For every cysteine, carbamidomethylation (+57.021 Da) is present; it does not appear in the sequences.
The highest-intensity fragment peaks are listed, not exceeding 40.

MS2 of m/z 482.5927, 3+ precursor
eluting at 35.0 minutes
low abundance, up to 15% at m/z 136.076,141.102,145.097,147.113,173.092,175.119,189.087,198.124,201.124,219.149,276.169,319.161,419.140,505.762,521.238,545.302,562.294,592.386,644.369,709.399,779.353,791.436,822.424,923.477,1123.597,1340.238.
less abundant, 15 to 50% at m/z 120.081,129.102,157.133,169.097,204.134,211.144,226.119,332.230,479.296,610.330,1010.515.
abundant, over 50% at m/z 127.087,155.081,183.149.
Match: GPAPISTDDIFKGK, 99%
Molecular formula: C65H104N16O21 | Calculated mass: 1444.7562 Da | Mass error: +0.1 ppm | Share of listed intensity explained: 80% | Bond coverage: 11 of 13 | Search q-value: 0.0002 | Species: Caulobacter vibrioides | Termini: one end was not made by the enzyme
Fragment matches:
147.113 → y1
204.134 → y2
332.230 → y3
479.296 → y4
592.386 → y5
822.424 → y7
923.477 → y8
1010.515 → y9
505.762 → y9++
1123.597 → y10
562.294 → y10++
155.081 → b2
226.119 → b3
129.102 → y1-H2O
127.087 → a2
198.124 → a3
141.102 → internal-PA-CO
169.097 → internal-PA
183.149 → internal-PI-CO
189.087 → internal-ST
201.124 → internal-IS
211.144 → internal-PI
276.169 → internal-FK
419.140 → internal-STDD
120.081 → imm F

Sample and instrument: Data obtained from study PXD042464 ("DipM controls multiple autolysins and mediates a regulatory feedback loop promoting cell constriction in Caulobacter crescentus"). The biological source of the sample is Caulobacter vibrioides. Sample conditions: strain: NA1000 derivative; material: cells; extract: anti-FLAG co-immunoprecipitation after formaldehyde crosslinking. Proteins were subjected to digestion with trypsin. Instrument and fragmentation method: Q Exactive Plus, HCD.